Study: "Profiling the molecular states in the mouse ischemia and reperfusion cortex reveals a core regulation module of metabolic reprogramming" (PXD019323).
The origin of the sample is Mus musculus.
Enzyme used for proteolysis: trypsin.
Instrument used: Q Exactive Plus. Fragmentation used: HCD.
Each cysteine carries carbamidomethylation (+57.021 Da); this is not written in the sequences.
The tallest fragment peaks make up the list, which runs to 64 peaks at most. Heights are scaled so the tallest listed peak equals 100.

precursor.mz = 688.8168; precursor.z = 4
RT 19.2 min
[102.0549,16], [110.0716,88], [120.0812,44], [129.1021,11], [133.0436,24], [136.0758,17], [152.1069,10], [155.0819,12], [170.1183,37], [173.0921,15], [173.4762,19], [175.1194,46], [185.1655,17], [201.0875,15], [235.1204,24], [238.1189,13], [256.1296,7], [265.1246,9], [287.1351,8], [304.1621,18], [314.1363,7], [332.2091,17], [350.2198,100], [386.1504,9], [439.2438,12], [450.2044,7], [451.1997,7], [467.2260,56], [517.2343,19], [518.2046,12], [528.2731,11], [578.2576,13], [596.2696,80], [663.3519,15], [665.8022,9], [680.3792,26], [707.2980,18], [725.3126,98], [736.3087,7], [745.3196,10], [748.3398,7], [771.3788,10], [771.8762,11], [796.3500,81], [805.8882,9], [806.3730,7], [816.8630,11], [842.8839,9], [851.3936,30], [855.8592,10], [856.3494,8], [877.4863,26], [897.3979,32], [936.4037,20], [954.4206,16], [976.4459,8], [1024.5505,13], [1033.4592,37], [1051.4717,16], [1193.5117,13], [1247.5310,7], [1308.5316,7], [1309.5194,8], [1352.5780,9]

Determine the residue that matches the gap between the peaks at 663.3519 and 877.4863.
The peaks are 214.1344 apart, matching lysine (K) with hydroxyisobutyrylation with residue mass 214.1317.

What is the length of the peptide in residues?
The peptide is 22 residues long.

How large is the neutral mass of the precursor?
Subtract 1.00728 from the m/z and multiply the result by 4: 2751.238 Da.

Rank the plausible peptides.
LVHPTDK[hydroxyisobutyryl]FCNKDCPGTAEEYER - 90%

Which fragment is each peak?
{"350.22": "b3", "725.31": "y5", "110.07": "immonium H", "796.35": "y6", "596.27": "y4", "467.23": "y3", "175.12": "y1", "120.08": "immonium F", "1033.46": "y9-H2O", "897.40": "y7", "851.39": "b13++", "877.49": "b7", "133.04": "immonium C(cam)", "235.12": "int. HP", "936.40": "y8-H2O", "517.23": "y9-H2O++", "707.30": "y5-H2O", "304.16": "y2", "136.08": "immonium Y", "185.17": "a2", "332.21": "b3-H2O", "954.42": "y8", "102.05": "immonium E", "1051.47": "y9", "173.09": "int. TA", "201.09": "int. AE", "663.35": "b6", "578.26": "y4-H2O", "238.12": "int. PGT-H2O", "1024.55": "b8", "155.08": "int. PG", "518.20": "int. CNKD", "439.24": "b7++", "771.88": "b12++ iso1", "771.38": "b12++", "842.88": "b13-NH3++", "287.14": "y2-NH3", "1308.53": "y11-H2O", "314.14": "int. PTD", "450.20": "y3-NH3", "256.13": "int. PGT"}

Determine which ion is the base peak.
m/z 350.2198 is assigned as b3, that is, the first 3 residues (LVH), charge 1+.

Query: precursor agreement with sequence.
Theoretical m/z = 688.8140, thus error = +4.1 ppm.